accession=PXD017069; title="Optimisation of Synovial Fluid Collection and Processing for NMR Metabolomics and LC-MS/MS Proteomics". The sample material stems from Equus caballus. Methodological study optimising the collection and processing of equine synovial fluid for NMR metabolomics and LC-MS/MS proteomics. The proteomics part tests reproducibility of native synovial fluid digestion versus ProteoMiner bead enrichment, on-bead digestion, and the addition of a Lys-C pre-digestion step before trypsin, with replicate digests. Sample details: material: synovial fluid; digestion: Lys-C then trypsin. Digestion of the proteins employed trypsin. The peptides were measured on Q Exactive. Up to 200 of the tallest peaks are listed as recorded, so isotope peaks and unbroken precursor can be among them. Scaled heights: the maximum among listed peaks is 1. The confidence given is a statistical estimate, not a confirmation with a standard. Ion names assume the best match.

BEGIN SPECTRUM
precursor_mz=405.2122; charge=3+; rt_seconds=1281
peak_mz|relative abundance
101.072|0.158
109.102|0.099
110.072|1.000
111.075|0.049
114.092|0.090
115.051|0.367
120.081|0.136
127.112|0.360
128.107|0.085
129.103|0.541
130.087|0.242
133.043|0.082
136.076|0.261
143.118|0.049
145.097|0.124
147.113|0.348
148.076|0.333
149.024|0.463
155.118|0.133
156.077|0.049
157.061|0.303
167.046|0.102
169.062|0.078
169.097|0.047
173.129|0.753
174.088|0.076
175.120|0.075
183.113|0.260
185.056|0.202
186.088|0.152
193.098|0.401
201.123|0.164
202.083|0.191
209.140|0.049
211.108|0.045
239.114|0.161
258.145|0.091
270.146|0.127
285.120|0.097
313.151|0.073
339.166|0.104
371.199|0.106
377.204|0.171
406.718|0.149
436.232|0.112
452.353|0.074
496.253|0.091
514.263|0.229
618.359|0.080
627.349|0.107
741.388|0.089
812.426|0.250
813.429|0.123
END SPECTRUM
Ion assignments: y1 147.113, y3 377.204, y4 514.263, y5 627.349, y6 741.388, y6++ 371.199, y7 812.426, b2 202.083, y1-H2O 129.103, y1-NH3 130.087, y2-H2O 258.145, y4-H2O 496.253, b2-NH3 185.056, b3-H2O 285.120, a2 174.088, int(ANLH) 436.232, immonium H 110.072, immonium H 13C 111.075, y7 13C 813.429
Top candidate: SNTVANLHTEK
Confidence: near certain
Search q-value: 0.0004; Observed mass: 1212.615 Da; Residues whose order the peaks leave open: S1-N2, T3-V4, T9-E10